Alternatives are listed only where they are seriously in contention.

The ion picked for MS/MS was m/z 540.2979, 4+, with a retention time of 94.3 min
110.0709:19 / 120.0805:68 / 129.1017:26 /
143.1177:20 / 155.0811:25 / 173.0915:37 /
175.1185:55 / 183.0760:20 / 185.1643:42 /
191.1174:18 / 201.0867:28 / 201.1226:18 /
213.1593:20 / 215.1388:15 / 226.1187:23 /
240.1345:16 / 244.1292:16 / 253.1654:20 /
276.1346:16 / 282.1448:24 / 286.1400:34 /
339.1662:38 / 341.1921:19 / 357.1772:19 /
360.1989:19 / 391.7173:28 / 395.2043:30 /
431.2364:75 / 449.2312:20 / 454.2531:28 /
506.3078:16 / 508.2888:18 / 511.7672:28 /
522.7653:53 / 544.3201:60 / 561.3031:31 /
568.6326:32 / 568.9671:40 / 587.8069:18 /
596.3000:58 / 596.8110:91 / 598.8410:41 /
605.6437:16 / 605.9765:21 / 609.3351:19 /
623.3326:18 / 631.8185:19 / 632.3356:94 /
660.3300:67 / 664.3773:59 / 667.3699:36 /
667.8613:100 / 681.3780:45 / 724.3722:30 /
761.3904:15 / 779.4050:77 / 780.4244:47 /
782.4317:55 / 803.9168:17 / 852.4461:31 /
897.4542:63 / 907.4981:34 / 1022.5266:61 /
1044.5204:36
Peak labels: Imm-H 110.0709, y1 175.1185, a2 185.1643, b2 213.1593, y15(3+) 568.6326, y15(3+) iso1 568.9671, y10(2+) 598.8410, y11(2+) 667.3699, y14(2+) 803.9168, y15(2+) 852.4461
First choice: IVLEPSADHPITIEPTNRR [90%]
Mods: none
Molecular formula: C94H156N28O30
Bonds covered: 6 of 18
Species: Mycobacterium tuberculosis
Order taken from the database: I1-V2, L3-E4, S6-D8, P10-R18
Likely interfering peptide: EAVGAFFDTHIAANR (3+), giving b2 201.0867, b4 357.1772, y3 360.1989, y4 431.2364, y5 544.3201, y6 681.3780, y7 782.4317, y8 897.4542, y9 1044.5204

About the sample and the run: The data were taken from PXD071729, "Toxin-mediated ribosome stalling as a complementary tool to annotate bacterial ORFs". Organism: Mycobacterium tuberculosis H37Rv. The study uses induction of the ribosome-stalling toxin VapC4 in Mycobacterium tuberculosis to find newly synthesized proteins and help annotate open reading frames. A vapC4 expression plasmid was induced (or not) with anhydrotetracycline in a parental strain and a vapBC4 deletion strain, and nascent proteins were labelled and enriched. The proteins had been digested by trypsin. Spectra were acquired on Orbitrap Eclipse.